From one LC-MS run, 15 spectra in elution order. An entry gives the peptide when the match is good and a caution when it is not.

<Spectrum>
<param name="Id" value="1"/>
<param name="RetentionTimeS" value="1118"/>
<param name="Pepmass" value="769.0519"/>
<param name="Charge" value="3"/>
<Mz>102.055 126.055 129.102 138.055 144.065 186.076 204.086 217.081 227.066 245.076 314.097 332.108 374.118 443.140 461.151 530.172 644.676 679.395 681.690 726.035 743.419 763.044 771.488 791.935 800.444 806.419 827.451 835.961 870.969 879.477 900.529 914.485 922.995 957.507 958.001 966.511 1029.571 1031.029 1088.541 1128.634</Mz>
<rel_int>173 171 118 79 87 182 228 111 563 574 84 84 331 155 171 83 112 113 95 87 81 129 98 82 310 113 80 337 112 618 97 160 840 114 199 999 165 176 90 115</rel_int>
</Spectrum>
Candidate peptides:
1. (+42.01)-SDESSSANQTKVEETAKRAPK (confidence 0.99)
Theoretical neutral mass: 2304.1193 Da | Precursor mass error: +6.3 ppm | Organism: Diaphorina citri
Fragment matches:
ion	m/z
a1	102.055
y1-H2O	129.102
a2	217.081
b2-H2O	227.066
b2	245.076
DES-H2O internal	314.097
DES internal	332.108
b3	374.118
b4-H2O	443.140
b4	461.151
b5-H2O	530.172
y18+++	644.676
y12++	679.395
y20+++	726.035
y13++	743.419
prec-H2O+++	763.044
y7	771.488
y14-NH3++	791.935
y14++	800.444
y15-NH3++	827.451
y15++	835.961
y16-NH3++	870.969
y16++	879.477
y8	900.529
y17-NH3++	914.485
y17++	922.995
y18-H2O++	957.507
y18-NH3++	958.001
y18++	966.511
y9	1029.571
y19++	1031.029
y20++	1088.541
y10	1128.634

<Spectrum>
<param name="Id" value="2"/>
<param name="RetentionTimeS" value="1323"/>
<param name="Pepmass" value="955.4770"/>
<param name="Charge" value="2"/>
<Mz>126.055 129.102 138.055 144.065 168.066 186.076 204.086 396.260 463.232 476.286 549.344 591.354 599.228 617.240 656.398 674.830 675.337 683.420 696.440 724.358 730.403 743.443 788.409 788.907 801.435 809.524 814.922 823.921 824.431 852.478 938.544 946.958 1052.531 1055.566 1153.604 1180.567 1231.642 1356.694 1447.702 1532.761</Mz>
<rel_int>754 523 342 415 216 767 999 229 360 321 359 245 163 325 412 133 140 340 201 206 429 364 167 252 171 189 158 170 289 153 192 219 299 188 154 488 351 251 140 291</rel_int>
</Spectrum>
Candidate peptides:
1. (+42.01)-SDDKELKGGHAPAVKAGGM (confidence 0.90)
Theoretical neutral mass: 1908.9364 Da | Precursor mass error: +1.6 ppm | Organism: Diaphorina citri
Fragment matches:
ion	m/z
PAVK internal	396.260
y5	463.232
b5-H2O	599.228
b5	617.240
b13++	674.830
b13++ isotope	675.337
b14++	724.358
y8	730.403
b15++	788.409
b15++ isotope	788.907
y9	801.435
b16-H2O++	814.922
b16++	823.921
y17-H2O++	824.431
prec-NH3++	946.958
y12	1052.531
b11	1180.567
b14	1447.702

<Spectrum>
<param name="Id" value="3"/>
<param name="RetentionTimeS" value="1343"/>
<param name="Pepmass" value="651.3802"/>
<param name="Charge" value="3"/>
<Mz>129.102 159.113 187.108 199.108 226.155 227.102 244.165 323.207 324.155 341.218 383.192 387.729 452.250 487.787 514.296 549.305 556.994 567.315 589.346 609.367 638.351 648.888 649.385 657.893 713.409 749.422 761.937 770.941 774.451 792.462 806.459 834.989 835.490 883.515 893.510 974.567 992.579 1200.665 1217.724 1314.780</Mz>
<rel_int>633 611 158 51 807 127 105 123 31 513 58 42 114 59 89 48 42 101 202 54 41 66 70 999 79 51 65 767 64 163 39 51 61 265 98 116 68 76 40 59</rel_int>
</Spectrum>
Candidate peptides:
1. SVPKPEPPKVTPKPEPPK (confidence 0.99)
Theoretical neutral mass: 1951.1142 Da | Precursor mass error: +2.3 ppm
Fragment matches:
ion	m/z
y1-H2O	129.102
a2	159.113
b2	187.108
TP internal	199.108
y2-H2O	226.155
PE internal	227.102
y2	244.165
y3-H2O	323.207
PEP internal	324.155
y3	341.218
y7-H2O++	387.729
y4-H2O	452.250
y9-H2O++	487.787
y5-H2O	549.305
y15+++	556.994
y5	567.315
y16+++	589.346
y11++	609.367
b6	638.351
y12-H2O++	648.888
y12-NH3++	649.385
y12++	657.893
y13-H2O++	713.409
y14-H2O++	761.937
y14++	770.941
y7-H2O	774.451
y7	792.462
b15++	806.459
y15++	834.989
y15++ isotope	835.490
y16++	883.515
y8	893.510
y9-H2O	974.567
y9	992.579
y11	1217.724
y12	1314.780

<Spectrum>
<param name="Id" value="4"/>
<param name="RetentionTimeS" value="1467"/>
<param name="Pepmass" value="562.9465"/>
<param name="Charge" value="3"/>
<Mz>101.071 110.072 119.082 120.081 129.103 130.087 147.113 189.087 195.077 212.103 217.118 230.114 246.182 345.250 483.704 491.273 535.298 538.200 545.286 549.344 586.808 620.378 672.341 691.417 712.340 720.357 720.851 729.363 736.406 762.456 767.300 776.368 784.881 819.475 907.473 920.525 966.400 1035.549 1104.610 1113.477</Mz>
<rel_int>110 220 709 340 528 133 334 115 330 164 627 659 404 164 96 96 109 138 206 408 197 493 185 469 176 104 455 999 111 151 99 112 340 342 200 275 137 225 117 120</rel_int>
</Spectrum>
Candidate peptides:
1. TQNGNHDTGAAAGFVVK (confidence 0.99)
Theoretical neutral mass: 1685.8121 Da | Precursor mass error: +3.3 ppm | Organism: Diaphorina citri
Fragment matches:
ion	m/z
immonium Q	101.071
immonium H	110.072
immonium F	120.081
y1-H2O	129.103
y1-NH3	130.087
y1	147.113
b2-H2O	212.103
b2	230.114
y2	246.182
y3	345.250
y5	549.344
y12++	586.808
y6	620.378
y14++	672.341
y7	691.417
y15-H2O++	720.357
y15-NH3++	720.851
y15++	729.363
y8	762.456
y16-NH3++	784.881
y9	819.475
y10	920.525
y11	1035.549

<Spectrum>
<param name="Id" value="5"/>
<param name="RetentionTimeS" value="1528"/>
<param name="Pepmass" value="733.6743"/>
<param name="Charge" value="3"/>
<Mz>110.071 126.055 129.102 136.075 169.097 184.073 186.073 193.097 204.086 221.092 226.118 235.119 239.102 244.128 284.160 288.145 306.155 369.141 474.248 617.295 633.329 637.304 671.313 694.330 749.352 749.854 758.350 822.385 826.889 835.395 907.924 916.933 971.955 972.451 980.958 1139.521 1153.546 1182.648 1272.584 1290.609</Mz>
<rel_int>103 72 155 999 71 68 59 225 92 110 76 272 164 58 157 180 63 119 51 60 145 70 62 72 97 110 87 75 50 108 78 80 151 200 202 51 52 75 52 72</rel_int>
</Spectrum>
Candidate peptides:
1. HPAPAYGQPAYHPQPGYAGYG (confidence 0.99)
Theoretical neutral mass: 2197.9970 Da | Precursor mass error: +1.9 ppm
Fragment matches:
ion	m/z
immonium H	110.071
immonium Y	136.075
PA internal	169.097
y2-H2O	221.092
QP internal	226.118
b2	235.119
y2	239.102
b3-H2O	288.145
b3	306.155
b5	474.248
b6	637.304
b7	694.330
b14-H2O++	749.352
b14-NH3++	749.854
b14++	758.350
b8	822.385
b16-NH3++	826.889
b16++	835.395
b17-H2O++	907.924
b17++	916.933
b19-H2O++	971.955
b10-H2O	972.451
b19++	980.958
b11	1153.546
b12-H2O	1272.584
b12	1290.609

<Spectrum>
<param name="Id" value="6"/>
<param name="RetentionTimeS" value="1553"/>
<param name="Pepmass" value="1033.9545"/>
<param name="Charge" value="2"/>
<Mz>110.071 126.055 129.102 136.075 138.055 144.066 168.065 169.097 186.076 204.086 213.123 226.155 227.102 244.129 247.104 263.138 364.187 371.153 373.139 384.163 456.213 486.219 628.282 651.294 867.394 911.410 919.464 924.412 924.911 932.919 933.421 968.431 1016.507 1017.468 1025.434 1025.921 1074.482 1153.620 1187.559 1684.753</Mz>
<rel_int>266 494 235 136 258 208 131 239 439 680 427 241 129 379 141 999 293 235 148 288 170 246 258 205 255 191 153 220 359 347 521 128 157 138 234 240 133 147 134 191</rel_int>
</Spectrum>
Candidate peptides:
1. SDPAMSYQIGRNAYEHNN (confidence 0.90)
Theoretical neutral mass: 2065.8912 Da | Precursor mass error: +1.6 ppm
Fragment matches:
ion	m/z
immonium H	110.071
immonium Y	136.075
y2	247.104
b4	371.153
y3	384.163
y16-NH3++	924.412
y16-NH3++ isotope	924.911
y16++	932.919
y16++ isotope	933.421
y8	1017.468
prec-NH3++	1025.434
y9	1074.482
y10	1187.559

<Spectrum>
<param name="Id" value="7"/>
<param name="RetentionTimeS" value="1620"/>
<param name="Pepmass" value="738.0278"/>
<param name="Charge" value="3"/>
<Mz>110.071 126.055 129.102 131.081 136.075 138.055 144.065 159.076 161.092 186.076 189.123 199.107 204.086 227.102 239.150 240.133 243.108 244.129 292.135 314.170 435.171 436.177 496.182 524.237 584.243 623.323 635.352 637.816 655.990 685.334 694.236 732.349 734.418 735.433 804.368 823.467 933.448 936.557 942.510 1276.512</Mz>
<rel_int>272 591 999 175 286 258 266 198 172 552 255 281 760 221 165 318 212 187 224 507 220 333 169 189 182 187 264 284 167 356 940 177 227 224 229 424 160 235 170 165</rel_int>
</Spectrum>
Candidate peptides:
1. ASPGHYEFGNSELSYKQKVA (confidence 0.60)
Fragment matches:
ion	m/z
immonium H	110.071
a2	131.081
immonium Y	136.075
b2	159.076
y2	189.123
y18+++	685.334
prec-NH3+++	732.349
y7	823.467
y8	936.557
b12	1276.512

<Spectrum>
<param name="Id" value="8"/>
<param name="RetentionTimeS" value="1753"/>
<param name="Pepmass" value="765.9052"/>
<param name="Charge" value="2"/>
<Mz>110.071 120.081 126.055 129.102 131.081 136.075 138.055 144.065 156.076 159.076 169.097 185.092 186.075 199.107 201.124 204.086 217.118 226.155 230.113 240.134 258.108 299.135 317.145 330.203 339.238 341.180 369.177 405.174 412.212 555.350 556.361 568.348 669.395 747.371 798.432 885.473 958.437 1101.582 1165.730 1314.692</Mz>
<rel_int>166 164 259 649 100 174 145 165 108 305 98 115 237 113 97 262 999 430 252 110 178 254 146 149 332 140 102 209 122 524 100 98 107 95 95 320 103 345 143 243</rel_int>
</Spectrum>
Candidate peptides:
1. SAASLSETTQPKLPT (confidence 0.99)
Theoretical neutral mass: 1529.7937 Da | Precursor mass error: +1.4 ppm | Organism: Diaphorina citri
Fragment matches:
ion	m/z
a2	131.081
b2	159.076
y2-H2O	199.107
SL internal	201.124
y2	217.118
PK internal	226.155
b3	230.113
b4-H2O	299.135
b4	317.145
y3	330.203
PKL internal	339.238
y5	555.350
b10-H2O	958.437
y10	1101.582
b13	1314.692

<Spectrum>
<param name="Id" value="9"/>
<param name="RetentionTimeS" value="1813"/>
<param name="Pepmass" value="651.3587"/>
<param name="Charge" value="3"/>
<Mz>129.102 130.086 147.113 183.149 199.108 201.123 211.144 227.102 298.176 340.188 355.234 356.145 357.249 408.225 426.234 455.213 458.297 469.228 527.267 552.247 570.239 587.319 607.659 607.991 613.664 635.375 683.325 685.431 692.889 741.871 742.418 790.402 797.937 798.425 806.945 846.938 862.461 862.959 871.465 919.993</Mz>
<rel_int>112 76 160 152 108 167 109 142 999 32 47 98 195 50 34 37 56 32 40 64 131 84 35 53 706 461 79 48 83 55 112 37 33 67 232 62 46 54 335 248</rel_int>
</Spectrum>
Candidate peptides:
1. LPEEVDWRNKGAVTPIK (confidence 0.99)
Theoretical neutral mass: 1951.0527 Da | Precursor mass error: +0.8 ppm | Organism: Diaphorina citri
Fragment matches:
ion	m/z
y1-H2O	129.102
y1-NH3	130.086
y1	147.113
a2	183.149
TP internal	199.108
VT internal	201.123
b2	211.144
PE internal	227.102
VTP internal	298.176
b3	340.188
PEE internal	356.145
y3	357.249
PEEV internal	455.213
y4	458.297
b4	469.228
PEEVD internal	570.239
y16+++	613.664
y11++	635.375
b6	683.325
y7	685.431
y12++	692.889
y13++	742.418
y14-H2O++	797.937
y14++	806.945
b15++	846.938
y15-H2O++	862.461
y15-NH3++	862.959
y15++	871.465
y16++	919.993

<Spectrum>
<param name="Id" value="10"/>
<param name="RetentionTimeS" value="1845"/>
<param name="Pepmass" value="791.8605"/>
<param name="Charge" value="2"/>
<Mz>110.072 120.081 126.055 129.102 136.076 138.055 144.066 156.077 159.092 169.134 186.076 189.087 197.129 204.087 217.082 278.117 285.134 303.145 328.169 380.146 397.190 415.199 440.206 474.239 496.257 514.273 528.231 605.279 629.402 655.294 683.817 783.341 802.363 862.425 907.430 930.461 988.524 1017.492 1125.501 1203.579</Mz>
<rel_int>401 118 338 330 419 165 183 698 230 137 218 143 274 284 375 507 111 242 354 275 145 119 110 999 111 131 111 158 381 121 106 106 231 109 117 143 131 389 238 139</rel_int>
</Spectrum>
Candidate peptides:
1. SEYWSKFTNHFH (confidence 0.99)
Theoretical neutral mass: 1581.7001 Da | Precursor mass error: +4.0 ppm | Organism: Diaphorina citri
Fragment matches:
ion	m/z
immonium H	110.072
immonium F	120.081
immonium Y	136.076
y1	156.077
immonium W	159.092
a2	189.087
b2	217.082
y2-H2O	285.134
y2	303.145
b3	380.146
y3	440.206
y5	655.294
y10++	683.817
prec-NH3++	783.341
y6	802.363
y7	930.461
y8	1017.492
b9-H2O	1125.501
y9	1203.579

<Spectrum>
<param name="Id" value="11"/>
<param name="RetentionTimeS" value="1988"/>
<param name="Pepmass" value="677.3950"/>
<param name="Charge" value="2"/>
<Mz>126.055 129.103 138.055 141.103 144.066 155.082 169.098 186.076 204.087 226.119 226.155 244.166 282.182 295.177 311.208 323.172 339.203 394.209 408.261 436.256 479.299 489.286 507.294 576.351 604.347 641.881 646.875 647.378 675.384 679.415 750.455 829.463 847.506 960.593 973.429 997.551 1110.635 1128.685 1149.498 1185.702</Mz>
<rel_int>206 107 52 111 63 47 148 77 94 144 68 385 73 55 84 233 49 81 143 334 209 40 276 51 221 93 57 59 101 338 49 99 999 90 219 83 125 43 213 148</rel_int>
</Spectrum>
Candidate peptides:
1. APGPALPAPGPALPK (confidence 0.99)
Theoretical neutral mass: 1352.7816 Da | Precursor mass error: -4.6 ppm
Fragment matches:
ion	m/z
y1-H2O	129.103
a2	141.103
PG internal	155.082
b2	169.098
b3	226.119
y2-H2O	226.155
y2	244.166
PAL internal	282.182
a4	295.177
b4	323.172
GPAL internal	339.203
b5	394.209
PGPAL internal	436.256
a6	479.299
b6-H2O	489.286
b6	507.294
a7	576.351
b7	604.347
y14++	641.881
b8	675.384
y7	679.415
y8	750.455
b10	829.463
y9	847.506
y10	960.593
b12	997.551
b13	1110.635
y12	1128.685
y13	1185.702

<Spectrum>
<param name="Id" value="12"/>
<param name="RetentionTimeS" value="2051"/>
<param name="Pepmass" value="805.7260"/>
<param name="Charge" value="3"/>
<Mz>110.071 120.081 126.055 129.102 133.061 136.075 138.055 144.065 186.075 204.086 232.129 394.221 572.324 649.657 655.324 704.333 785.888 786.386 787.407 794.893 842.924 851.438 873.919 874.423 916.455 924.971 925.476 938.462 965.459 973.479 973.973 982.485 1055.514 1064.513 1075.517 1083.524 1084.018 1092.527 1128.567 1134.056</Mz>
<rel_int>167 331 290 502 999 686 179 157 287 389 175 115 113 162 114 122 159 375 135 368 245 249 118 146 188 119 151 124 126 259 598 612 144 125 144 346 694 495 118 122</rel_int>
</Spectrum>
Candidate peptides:
1. QDLHNINKARGEPDIFDYGVN (confidence 0.90)
Theoretical neutral mass: 2414.1615 Da | Precursor mass error: -2.2 ppm | Organism: Diaphorina citri
Fragment matches:
ion	m/z
immonium H	110.071
immonium F	120.081
y1	133.061
immonium Y	136.075
y2	232.129
b6-NH3	704.333
b14-H2O++	785.888
b14-NH3++	786.386
b14++	794.893
b15-NH3++	842.924
b15++	851.438
b16-NH3++	916.455
b16++	924.971
b16++ isotope	925.476
b17-H2O++	973.479
b17-NH3++	973.973
b17++	982.485
b19-H2O++	1083.524
b19-NH3++	1084.018
b19++	1092.527

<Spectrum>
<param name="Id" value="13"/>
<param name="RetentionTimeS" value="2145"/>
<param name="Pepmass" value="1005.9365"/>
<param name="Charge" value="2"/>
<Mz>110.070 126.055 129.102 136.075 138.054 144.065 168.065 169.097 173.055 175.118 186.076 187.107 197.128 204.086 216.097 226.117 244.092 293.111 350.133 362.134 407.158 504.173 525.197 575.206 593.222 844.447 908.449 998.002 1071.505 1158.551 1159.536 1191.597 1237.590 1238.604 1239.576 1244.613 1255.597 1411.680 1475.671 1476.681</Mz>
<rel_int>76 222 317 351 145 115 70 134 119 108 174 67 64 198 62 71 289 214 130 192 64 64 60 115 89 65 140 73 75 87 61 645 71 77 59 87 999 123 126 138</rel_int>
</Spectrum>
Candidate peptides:
1. DGAYEGYPSYGSSERLM(+15.99)I (confidence 0.99)
Theoretical neutral mass: 2009.8677 Da | Precursor mass error: -4.6 ppm | Organism: Diaphorina citri
Fragment matches:
ion	m/z
immonium Y	136.075
b2	173.055
a3	216.097
b3	244.092
YE internal	293.111
YEG internal	350.133
b4	407.158
b6-H2O	575.206
b6	593.222
y8-CH4SO	844.447
y8	908.449
y9	1071.505
y10	1158.551
y11-CH4SO	1191.597
y11-H2O	1237.590
y11-H2O isotope	1238.604
y11	1255.597
y13-CH4SO	1411.680
y13	1475.671
y13 isotope	1476.681

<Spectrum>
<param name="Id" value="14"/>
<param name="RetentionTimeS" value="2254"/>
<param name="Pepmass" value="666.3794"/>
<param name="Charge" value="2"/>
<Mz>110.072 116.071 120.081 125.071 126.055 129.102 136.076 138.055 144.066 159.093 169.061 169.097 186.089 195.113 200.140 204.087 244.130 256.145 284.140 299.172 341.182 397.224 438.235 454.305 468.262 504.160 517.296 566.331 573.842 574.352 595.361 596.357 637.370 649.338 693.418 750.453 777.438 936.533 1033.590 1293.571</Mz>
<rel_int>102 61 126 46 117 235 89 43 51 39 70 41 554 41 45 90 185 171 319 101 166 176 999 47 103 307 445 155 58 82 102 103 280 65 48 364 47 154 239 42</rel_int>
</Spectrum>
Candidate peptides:
1. ANLPWLAKPPPQ (confidence 0.99)
Theoretical neutral mass: 1330.7398 Da | Precursor mass error: +3.4 ppm | Organism: Diaphorina citri
Fragment matches:
ion	m/z
immonium W	159.093
b2-NH3	169.061
b2	186.089
PP internal	195.113
AK internal	200.140
y2	244.130
PW-CO internal	256.145
PW internal	284.140
b3	299.172
y3	341.182
LPW internal	397.224
y4	438.235
PWLA internal	468.262
y9++	517.296
y5	566.331
y10++	573.842
PWLAK internal	596.357
y6	637.370
y7	750.453
y8	936.533
y9	1033.590

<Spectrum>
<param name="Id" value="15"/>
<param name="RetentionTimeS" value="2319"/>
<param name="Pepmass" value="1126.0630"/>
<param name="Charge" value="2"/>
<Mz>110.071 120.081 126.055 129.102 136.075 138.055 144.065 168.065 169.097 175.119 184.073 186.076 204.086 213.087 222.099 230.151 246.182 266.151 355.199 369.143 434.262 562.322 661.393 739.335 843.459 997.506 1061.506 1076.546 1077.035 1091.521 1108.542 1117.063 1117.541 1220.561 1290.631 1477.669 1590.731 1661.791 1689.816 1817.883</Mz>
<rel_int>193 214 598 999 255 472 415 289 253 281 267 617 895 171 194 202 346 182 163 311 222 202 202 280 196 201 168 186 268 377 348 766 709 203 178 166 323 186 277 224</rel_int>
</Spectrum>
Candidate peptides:
1. ESAYDAQRAVEEQIVQSTKV (confidence 0.90)
Theoretical neutral mass: 2250.1128 Da | Precursor mass error: -0.6 ppm | Organism: Diaphorina citri
Fragment matches:
ion	m/z
immonium Y	136.075
y2	246.182
y4	434.262
y5	562.322
y6	661.393
b13++	739.335
y15++	843.459
b10	1091.521
prec-H2O++	1117.063
prec-NH3++	1117.541
b11	1220.561
b13	1477.669
b14	1590.731
b15	1689.816
b16	1817.883

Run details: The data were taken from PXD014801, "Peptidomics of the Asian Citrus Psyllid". Taxonomy: Diaphorina citri. The peptides were not produced by a protease digestion step. Measured on Orbitrap Fusion Lumos.